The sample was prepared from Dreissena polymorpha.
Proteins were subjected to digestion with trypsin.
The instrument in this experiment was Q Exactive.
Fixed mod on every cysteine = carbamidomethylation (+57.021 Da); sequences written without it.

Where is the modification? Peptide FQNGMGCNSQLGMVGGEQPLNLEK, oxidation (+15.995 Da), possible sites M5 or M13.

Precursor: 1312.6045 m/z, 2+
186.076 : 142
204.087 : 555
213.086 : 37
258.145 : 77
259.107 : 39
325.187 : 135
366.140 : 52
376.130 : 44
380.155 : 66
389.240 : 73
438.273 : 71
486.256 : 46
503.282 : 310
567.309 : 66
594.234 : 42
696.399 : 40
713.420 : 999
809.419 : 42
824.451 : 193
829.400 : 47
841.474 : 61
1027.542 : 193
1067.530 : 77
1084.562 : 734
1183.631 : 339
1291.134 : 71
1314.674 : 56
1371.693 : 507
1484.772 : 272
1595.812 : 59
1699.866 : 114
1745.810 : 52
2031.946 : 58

Answer: M5 (FQNGM(ox)GCNSQLGMVGGEQPLNLEK). What is seen for y13 at 1371.693, y14 at 1484.772 and y16 at 1699.866 fits M5 and does not fit M13.

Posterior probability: 0.99
Peak identities: y6 (713.420), y10 (1084.562), y13 (1371.693), y11 (1183.631), y4 (503.282), y14 (1484.772), y7-NH3 (824.451), y9 (1027.542), int. PLN (325.187), y16 (1699.866), y2-H2O (258.145), y10-NH3 (1067.530), y3 (389.240), int. PLNL (438.273), int. PLNLE (567.309), y7 (841.474), y15-NH3 (1595.812), y12 (1314.674), y4-NH3 (486.256), int. NGM(ox)G (376.130), b5 (594.234), y6-NH3 (696.399), b2-NH3 (259.107)